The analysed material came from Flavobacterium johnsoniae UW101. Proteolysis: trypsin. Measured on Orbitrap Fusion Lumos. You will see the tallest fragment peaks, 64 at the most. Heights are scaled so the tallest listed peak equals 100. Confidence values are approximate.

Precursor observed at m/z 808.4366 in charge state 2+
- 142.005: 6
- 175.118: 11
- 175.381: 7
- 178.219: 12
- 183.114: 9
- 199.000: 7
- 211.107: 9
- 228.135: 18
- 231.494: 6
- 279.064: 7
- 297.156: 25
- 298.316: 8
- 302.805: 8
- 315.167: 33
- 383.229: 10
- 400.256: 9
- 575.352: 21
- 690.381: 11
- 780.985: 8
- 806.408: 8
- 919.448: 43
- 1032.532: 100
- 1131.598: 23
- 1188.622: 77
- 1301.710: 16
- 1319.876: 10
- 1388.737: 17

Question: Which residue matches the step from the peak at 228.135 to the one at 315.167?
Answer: The distance between the peaks is 87.032, which fits the residue mass of serine (S), 87.032.

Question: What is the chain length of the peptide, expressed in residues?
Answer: 15 amino acid residues.

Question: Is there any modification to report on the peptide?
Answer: Negative.

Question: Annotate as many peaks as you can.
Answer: 175.118 is y1 | 575.352 is y5 | 690.381 is y6 | 919.448 is y8 | 1032.532 is y9 | 1131.598 is y10 | 1188.622 is y11 | 1301.710 is y12 | 1388.737 is y13 | 228.135 is b2 | 315.167 is b3 | 211.107 is b2-17 | 297.156 is b3-18

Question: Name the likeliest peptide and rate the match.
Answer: {"LNSLGVLNDDISSLR": 0.99}

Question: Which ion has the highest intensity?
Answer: Ion: y9. m/z: 1032.532. Corresponds to the last 9 residues (LNDDISSLR), charge 1+.

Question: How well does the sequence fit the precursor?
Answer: Calculated m/z 808.4361 implies an error of +0.6 ppm.